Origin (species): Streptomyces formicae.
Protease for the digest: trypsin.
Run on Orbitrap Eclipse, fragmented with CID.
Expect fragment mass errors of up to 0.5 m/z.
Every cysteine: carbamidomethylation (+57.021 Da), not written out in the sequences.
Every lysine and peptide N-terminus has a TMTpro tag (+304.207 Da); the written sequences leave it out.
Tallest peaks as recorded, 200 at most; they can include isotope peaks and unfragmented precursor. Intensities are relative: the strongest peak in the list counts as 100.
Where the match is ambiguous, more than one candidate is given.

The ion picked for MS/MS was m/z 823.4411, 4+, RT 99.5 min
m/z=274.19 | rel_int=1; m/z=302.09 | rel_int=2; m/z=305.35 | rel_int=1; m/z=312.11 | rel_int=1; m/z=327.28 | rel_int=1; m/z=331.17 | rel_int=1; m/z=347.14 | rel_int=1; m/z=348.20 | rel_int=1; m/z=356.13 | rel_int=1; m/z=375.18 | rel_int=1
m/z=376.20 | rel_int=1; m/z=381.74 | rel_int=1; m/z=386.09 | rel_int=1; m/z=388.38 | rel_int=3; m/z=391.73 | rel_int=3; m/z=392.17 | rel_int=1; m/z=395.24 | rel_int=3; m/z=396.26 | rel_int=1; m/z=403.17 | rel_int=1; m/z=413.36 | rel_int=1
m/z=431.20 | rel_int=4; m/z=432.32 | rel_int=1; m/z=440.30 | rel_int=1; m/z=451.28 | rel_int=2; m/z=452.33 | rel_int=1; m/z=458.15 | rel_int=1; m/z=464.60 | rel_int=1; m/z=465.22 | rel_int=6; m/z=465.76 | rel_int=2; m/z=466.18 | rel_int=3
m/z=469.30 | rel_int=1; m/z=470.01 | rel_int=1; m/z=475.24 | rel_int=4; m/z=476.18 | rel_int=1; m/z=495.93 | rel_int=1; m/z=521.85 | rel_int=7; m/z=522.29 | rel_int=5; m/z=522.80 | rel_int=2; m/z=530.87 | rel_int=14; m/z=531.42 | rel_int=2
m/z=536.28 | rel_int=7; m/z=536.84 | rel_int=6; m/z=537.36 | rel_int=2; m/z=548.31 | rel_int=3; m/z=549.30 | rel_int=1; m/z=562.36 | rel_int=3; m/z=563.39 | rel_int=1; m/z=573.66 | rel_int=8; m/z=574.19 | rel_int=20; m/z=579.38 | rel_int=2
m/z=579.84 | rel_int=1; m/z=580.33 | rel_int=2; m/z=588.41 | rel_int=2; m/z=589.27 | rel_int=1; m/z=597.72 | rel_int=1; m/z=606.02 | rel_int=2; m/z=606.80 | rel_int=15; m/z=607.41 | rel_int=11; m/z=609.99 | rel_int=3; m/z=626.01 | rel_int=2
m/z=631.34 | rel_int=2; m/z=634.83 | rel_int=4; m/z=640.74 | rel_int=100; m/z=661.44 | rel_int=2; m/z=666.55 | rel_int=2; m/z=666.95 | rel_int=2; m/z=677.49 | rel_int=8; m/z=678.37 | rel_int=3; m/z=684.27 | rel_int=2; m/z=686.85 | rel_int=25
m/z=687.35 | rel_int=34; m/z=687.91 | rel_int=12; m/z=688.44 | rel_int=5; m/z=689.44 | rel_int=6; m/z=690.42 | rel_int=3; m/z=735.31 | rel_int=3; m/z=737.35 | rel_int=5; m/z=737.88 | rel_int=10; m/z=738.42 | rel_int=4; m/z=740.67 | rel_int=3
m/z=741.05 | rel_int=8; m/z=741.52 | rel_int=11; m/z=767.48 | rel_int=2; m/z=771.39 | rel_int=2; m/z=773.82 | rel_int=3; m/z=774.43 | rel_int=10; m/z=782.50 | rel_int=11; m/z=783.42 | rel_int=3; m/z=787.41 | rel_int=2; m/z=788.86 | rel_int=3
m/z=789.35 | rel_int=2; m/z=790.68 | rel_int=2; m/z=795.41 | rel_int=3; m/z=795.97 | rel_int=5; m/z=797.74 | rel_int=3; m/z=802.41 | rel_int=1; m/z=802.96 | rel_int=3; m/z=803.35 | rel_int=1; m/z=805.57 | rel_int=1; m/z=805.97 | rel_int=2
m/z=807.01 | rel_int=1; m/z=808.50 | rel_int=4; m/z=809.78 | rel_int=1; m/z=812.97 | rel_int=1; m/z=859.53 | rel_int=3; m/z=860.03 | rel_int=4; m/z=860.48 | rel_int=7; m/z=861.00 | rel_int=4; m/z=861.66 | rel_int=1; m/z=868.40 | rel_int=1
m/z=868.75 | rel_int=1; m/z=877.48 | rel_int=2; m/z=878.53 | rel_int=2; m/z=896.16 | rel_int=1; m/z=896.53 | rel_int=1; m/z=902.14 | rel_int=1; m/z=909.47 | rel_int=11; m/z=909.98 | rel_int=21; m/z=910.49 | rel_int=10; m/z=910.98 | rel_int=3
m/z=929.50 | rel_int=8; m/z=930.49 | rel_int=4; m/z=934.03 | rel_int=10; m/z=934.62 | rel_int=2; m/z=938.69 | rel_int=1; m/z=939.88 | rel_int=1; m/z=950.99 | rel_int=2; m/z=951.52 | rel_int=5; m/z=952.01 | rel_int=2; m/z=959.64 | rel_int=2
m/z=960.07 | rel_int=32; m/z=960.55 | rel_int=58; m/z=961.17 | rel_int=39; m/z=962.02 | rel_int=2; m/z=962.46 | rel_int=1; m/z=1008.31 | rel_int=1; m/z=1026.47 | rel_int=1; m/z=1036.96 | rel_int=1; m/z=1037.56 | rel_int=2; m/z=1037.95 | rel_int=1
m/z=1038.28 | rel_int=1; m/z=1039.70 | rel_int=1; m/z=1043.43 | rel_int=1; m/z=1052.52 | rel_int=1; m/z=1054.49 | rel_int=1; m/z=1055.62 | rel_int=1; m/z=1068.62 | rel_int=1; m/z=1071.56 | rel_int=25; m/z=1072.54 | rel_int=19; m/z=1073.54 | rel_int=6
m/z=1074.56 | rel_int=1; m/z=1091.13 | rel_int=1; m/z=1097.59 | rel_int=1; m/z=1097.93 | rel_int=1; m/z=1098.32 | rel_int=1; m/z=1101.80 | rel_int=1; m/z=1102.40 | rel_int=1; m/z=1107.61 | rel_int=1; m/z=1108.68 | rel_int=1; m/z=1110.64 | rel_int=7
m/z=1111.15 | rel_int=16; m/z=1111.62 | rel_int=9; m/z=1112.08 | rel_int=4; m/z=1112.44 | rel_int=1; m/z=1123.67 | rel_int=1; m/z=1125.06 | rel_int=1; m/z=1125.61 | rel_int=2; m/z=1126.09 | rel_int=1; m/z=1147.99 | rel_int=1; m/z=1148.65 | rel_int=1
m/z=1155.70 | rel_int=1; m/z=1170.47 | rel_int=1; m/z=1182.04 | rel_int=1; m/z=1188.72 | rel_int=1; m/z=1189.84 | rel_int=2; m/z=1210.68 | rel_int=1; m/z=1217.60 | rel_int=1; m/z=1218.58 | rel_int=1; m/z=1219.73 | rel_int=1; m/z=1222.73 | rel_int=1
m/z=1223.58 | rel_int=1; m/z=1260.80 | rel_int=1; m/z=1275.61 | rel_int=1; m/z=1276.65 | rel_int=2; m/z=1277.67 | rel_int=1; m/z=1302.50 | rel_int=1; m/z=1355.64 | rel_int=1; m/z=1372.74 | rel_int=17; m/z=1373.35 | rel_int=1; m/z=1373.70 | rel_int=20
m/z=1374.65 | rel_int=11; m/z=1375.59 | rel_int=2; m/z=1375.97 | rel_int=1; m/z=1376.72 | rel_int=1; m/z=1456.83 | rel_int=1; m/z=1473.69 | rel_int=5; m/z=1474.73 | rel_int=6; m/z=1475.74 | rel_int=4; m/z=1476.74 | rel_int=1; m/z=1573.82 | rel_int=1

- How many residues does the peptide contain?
  24 residues in total.

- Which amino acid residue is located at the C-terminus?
  It is arginine (R).

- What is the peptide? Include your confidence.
  QFMAFIDKEVTPGFPDGLTIQDGR - 0.99

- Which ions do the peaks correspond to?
  475.24 (y(4)); 588.41 (y(5) +I); 689.44 (y(6) +T); 859.53 (y(8) +GL); 1071.56 (y(10) +PD); 1372.74 (y(13) +PGF); 686.85 (y(13) 2+); 1473.69 (y(14) +T); 737.35 (y(14) 2+); 580.33 (b(2) +QF); 782.50 (b(4) +MA); 929.50 (b(5) +F); 909.98 (b(10) 2+); 960.07 (b(11) 2+ +T); 1110.64 (b(14) 2+ +PGF); 562.36 (b(2)-H2O); 476.18 (y(4) M+1); 563.39 (b(2)-H2O M+1); 589.27 (y(5) M+1); 690.42 (y(6) M+1); 783.42 (b(4) M+1); 930.49 (b(5) M+1); 1072.54 (y(10) M+1)